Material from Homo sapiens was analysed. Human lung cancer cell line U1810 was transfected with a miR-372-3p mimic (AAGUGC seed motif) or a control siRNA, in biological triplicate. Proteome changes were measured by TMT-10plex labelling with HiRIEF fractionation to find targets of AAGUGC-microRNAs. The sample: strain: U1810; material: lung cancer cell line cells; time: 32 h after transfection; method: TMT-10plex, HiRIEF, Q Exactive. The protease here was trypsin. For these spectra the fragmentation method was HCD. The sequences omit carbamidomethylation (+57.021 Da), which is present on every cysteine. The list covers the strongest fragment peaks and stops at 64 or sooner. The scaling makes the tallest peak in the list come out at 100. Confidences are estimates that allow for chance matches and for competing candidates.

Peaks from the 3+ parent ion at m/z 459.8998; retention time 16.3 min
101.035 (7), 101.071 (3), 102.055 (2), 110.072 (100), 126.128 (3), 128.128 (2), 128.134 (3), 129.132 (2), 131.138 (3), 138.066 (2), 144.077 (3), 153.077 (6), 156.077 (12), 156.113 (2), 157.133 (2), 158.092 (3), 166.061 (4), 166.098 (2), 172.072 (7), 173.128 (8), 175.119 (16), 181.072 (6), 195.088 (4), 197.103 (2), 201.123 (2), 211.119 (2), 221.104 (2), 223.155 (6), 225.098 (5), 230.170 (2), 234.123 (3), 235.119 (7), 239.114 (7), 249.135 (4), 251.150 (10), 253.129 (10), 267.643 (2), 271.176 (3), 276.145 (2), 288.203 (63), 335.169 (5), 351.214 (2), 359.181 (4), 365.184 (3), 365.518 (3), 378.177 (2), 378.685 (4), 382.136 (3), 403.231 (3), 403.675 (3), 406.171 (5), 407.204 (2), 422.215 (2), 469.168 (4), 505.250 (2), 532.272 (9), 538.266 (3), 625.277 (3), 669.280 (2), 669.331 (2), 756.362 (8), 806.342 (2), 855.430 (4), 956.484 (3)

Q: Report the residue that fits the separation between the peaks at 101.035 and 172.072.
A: Taking the difference yields 71.037, in agreement with alanine (A), residue mass 71.037.

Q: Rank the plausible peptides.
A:
#1 (carb)-GALHTVSHEDIR | 0.99

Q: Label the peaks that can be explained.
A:
175.119 y1
288.203 y2
403.231 y3
532.272 y4
669.331 y5
335.169 y5(2+)
756.362 y6
378.685 y6(2+)
855.430 y7
956.484 y8
365.184 y9(3+)
101.035 b1
172.072 b2
422.215 b4
158.092 y1-NH3
271.176 y2-NH3
538.266 y9-H2O(2+)
505.250 b5-H2O
253.129 b5-H2O(2+)
144.077 a2
173.128 int. TV-CO
197.103 int. SH-CO
201.123 int. TV
211.119 int. HT-CO
221.104 int. HT-H2O
223.155 int. LH-CO
225.098 int. SH
239.114 int. HT
251.150 int. LH
382.136 int. HED
469.168 int. SHED
102.055 E immonium
110.072 H immonium
365.518 y9(3+) M+1